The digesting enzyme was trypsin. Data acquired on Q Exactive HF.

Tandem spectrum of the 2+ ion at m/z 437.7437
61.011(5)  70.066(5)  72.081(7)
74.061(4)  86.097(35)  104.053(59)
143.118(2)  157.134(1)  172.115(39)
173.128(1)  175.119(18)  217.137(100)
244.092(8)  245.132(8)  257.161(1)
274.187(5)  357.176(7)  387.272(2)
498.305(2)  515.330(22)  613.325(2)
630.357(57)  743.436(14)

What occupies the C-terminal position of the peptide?
Residue: arginine (R).

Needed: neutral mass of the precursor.
873.473 Da, the result of (m/z minus 1.00728) times 2.

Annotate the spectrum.
175.119 [y1 +R] | 274.187 [y2 +V] | 387.272 [y3 +L] | 515.330 [y4 +Q] | 630.357 [y5 +D] | 743.436 [y6 +I] | 245.132 [b2 +MI] | 257.161 [y2-17] | 498.305 [y4-17] | 613.325 [y5-17] | 217.137 [a2] | 244.092 [int(DQ)] | 357.176 [int(IDQ)] | 72.081 [immonium V] | 86.097 [immonium L/I] | 104.053 [immonium M]

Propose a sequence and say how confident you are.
{"MIDQLVR": 0.98}

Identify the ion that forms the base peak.
Ion: a2. m/z: 217.137. Corresponds to the first 2 residues (MI), charge 1+, minus CO.